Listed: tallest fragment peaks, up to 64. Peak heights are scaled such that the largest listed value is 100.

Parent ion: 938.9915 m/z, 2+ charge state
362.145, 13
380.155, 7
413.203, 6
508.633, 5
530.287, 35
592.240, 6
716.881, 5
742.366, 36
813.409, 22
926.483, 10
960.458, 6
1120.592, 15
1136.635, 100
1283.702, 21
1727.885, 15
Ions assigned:
y5	530.29
y7	742.37
y8	813.41
y9	926.48
y11	1136.64
y12	1283.70
Likeliest peptide: YSEITFPILAPDPATNK, probable
Formula: C87H133N19O27
Precursor mass error: +3.5 ppm
Bonds covered: 6 of 16
Neutral mass: 1875.968 Da
Order not shown by the fragments: Y1-T5, P7-I8, P11-D12, P13-K17

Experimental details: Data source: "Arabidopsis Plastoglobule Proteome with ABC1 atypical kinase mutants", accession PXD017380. Organism of origin: Arabidopsis thaliana. Conditions of this sample: strain: Col-0; time: 2.5 weeks growth; medium: soil, 16 hour photoperiod. For digestion, trypsin was used. The peptides were measured on Q Exactive.